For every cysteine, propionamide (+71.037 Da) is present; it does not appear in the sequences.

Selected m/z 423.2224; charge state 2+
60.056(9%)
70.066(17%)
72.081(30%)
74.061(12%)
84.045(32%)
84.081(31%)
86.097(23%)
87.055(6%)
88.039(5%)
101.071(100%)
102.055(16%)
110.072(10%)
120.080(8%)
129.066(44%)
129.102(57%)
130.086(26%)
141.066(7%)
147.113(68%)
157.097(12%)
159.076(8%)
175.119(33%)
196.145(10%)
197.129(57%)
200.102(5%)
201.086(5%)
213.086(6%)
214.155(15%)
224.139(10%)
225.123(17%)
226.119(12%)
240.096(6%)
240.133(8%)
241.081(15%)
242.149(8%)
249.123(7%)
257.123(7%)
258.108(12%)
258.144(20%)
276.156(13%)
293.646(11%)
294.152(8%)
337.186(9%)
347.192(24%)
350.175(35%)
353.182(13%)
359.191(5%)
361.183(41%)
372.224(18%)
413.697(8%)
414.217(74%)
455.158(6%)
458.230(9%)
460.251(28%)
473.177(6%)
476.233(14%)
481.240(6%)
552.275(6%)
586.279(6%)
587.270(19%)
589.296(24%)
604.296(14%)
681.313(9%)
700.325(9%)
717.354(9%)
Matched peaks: a1 101.071, prec-H2O++ 414.217, y1 147.113, y1-H2O 129.102, Imm-E-H2O 84.045, Imm-K-NH3 84.081, y1-NH3 130.086, y3 347.192, Imm-L/I 86.097, y2-H2O 258.144, y5-NH3 587.270, b2-NH3 225.123, Imm-E 102.055, a2 214.155, y5 604.296, y4 476.233, b3-NH3 353.182, y2 276.156, internal-QE 258.108, y5-H2O++ 293.646, b2-H2O 224.139, y4-H2O 458.230, b6-H2O 681.313, b2 242.149, b4-H2O 481.240, internal-QE-H2O 240.096, y5-H2O 586.279, b5-H2O 552.275, y6++ 359.191, internal-EA 201.086
Match: QLQEAEK
Probability correct: 99%
Alternative assignments: none in contention
Modifications: none; Calculated mass: 844.4290 Da; Precursor error: +1.4 ppm; Intensity explained: 56%; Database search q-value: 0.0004; From protein: Laminin subunit gamma-1 (LAMC1, F1MD77); Residues: 1466-1472; Residues the ladder does not order: none

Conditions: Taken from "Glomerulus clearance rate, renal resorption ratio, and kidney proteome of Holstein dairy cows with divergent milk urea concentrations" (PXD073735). This sample is of Bos taurus origin. Experimental condition: strain: German Holstein; material: kidney cortex and medulla; medium: total mixed ration, 15% crude protein. Protease for the digest: trypsin. Which instrument? Q Exactive HF.